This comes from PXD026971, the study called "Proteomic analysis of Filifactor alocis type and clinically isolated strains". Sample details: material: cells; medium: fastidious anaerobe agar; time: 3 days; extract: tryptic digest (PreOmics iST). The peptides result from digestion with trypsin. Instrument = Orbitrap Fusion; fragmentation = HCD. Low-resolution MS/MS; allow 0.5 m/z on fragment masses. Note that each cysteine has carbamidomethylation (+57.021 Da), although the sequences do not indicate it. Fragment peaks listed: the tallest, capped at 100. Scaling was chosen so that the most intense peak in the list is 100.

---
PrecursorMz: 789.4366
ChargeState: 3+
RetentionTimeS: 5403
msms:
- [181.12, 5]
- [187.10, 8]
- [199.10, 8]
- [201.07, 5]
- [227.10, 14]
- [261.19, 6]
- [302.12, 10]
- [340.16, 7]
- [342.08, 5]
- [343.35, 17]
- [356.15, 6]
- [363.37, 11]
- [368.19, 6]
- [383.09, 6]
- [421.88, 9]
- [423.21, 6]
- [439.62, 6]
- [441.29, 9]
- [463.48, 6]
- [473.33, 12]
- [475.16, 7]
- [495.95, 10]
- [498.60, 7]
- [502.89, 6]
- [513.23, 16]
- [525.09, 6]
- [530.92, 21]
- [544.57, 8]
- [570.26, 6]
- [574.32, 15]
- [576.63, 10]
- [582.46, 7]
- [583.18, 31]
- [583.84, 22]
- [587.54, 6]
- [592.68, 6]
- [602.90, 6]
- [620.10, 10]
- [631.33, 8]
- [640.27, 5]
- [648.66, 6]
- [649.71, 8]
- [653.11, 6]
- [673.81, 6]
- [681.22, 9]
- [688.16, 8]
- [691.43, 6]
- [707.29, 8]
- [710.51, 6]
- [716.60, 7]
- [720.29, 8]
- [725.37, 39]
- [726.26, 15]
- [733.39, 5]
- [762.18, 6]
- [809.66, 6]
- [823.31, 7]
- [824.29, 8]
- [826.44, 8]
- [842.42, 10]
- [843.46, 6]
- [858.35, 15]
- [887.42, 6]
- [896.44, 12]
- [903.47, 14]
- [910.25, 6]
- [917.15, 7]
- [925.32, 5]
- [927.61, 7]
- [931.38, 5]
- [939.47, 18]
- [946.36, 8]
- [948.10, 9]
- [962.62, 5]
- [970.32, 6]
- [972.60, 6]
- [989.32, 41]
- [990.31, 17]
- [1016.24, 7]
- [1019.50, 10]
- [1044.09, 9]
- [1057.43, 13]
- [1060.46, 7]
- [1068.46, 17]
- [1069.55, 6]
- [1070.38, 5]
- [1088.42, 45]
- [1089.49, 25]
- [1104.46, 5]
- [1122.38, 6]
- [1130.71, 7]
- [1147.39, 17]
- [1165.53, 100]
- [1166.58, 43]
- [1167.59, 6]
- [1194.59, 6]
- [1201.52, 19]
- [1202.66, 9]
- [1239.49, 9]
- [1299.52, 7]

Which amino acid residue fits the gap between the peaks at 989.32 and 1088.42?
The step is 99.10; valine (V) has residue mass 99.07 and matches it.

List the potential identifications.
VKIDGLTDM(+15.99)VIPELTPDGLPVK [very strong, 99%]

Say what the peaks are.
725.37: y7, 826.44: y8, 939.47: y9, 1068.46: y10, 1165.53: y11, 583.18: y11++, 842.42: b8, 421.88: b8++, 989.32: b9, 1088.42: b10, 1201.52: b11, 649.71: b12++, 707.29: y7-H2O, 574.32: y11-H2O++, 513.23: y5 or b5, 726.26: y7 isotope, 843.46: b8 isotope, 990.31: b9 isotope, 1069.55: y10 isotope, 1089.49: b10 isotope, 1166.58: y11 isotope, 1202.66: b11 isotope

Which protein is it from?
Cell surface protein (HMPREF0389_01230, D6GSZ3), residues 28 to 49.

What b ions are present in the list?
b8, b9, b10, b11 and b12.

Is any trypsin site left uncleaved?
Yes, 1: after K2.

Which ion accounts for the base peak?
The peak at m/z 1165.53 belongs to y11, i.e. the last 11 residues (PELTPDGLPVK), charge 1+.